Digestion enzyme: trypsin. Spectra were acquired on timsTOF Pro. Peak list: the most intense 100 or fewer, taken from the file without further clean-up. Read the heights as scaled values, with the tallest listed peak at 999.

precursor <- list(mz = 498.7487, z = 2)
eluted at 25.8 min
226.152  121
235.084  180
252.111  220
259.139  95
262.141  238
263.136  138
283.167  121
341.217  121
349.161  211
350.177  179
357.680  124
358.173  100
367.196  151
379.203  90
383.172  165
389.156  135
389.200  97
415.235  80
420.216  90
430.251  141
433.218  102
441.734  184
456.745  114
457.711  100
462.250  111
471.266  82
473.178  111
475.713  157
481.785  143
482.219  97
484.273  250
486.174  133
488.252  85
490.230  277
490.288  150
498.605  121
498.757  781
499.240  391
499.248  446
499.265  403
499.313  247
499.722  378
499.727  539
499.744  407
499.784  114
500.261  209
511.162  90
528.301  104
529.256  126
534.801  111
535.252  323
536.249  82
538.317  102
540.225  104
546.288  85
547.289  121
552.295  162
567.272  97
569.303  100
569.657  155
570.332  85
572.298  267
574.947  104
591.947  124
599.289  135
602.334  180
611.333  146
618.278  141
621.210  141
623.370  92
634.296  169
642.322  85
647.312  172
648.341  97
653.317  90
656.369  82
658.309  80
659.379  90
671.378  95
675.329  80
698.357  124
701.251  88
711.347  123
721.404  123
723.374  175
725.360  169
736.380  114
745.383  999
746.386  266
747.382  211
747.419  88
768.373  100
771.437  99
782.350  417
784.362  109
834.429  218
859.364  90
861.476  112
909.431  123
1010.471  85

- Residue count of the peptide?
  A total of 8 residues.

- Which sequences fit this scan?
  NHPIWSDK
Assignment confidence: firm
Lower-ranked matches: none found

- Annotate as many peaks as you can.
  235.084 -> b2-NH3+ | 252.111 -> b2+ | 262.141 -> y2+ | 349.161 -> b3+ | 433.218 -> y7-NH3++ | 441.734 -> y7++ | 462.250 -> b4+ | 490.230 -> precursor-NH3++ | 535.252 -> y4+ | 599.289 -> int. PIWSD | 648.341 -> y5+ | 745.383 -> y6+ | 746.386 -> y6+ M+1 | 747.382 -> y6+ M+2

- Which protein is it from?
  S-ribosylhomocysteine lyase (luxS, A0A5C6K954), residues 65 to 72.

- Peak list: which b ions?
  b2, b3 and b4.

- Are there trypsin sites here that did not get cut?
  None were missed.